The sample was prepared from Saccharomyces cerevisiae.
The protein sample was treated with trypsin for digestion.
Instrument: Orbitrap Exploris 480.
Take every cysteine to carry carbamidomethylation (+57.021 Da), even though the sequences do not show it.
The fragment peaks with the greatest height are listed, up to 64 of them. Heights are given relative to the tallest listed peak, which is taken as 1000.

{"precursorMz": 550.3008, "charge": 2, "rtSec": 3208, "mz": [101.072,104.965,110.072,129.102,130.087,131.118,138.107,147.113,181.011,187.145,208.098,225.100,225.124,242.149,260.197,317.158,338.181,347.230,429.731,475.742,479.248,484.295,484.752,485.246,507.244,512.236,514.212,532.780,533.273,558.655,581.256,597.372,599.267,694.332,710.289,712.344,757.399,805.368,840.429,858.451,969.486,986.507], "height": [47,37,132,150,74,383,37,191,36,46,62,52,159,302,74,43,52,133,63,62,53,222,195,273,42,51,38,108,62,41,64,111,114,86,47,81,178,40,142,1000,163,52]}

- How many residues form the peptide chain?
  9 amino acid residues.

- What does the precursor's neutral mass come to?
  1098.587 Da, which is the difference m/z − 1.00728 multiplied by 2.

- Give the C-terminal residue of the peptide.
  Lysine, K.

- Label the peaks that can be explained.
  147.113 -> y1 +K, 260.197 -> y2 +L, 347.230 -> y3 +S, 484.295 -> y4 +H, 597.372 -> y5 +I, 757.399 -> y6 +C, 858.451 -> y7 +T, 429.731 -> y7^2+, 986.507 -> y8 +Q, 242.149 -> b2 +LQ, 129.102 -> y1-18, 130.087 -> y1-17, 840.429 -> y7-18, 969.486 -> y8-17, 484.752 -> y8-18^2+, 485.246 -> y8-17^2+, 225.124 -> b2-17, 225.100 -> internal HS, 338.181 -> internal IHS, 101.072 -> Imm-Q, 110.072 -> Imm-H

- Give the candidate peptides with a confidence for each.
  1) LQTCIHSLK, probability 99%

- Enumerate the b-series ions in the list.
  b2.

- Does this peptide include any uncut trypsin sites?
  Count: 0.